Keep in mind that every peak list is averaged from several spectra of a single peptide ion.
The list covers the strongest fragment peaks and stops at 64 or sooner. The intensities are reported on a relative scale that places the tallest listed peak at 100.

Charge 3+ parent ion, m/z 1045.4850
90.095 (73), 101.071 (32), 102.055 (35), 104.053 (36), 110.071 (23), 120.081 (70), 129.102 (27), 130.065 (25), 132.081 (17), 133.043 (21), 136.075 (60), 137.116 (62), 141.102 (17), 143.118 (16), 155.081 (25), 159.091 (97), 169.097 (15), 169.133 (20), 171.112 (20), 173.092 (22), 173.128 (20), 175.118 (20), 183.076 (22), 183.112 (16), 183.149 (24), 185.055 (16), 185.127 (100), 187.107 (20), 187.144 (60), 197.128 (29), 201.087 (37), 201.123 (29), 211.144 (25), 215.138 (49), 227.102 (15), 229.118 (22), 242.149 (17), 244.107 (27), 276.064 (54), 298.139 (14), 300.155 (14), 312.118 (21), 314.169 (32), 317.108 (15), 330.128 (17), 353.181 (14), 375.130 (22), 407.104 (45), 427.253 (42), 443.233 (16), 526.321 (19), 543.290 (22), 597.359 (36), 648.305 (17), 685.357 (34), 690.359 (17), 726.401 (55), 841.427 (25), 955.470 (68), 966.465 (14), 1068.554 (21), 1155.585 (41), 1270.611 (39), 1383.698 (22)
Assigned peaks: 201.09 (b2), 330.13 (b3), 229.12 (y3-NH3++), 314.17 (y5-NH3++), 183.08 (b2-H2O), 312.12 (b3-H2O), 102.06 (a1), 173.09 (a2), 104.05 (immonium M), 133.04 (immonium C(cam)), 159.09 (immonium W)
Best hit: EAEAK(cam)ELAGWM(cam)C(cam)DVLDSINDEAVIER(cam)
Assignment confidence: 15%
Also possible: EAEAKELAGWM(cam)C(cam)DVLDSINDE(cam)AVIER(cam), 5%; EAEAKELAGWM(cam)C(cam)DVLDSINDEAVIE(cam)R(cam), 5%; EAEAKELAGWM(cam)C(cam)DVLDSIND(cam)EAVIER(cam), 5%; other, 70%

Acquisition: The origin of the sample is Escherichia coli. MS/MS fragmentation: HCD.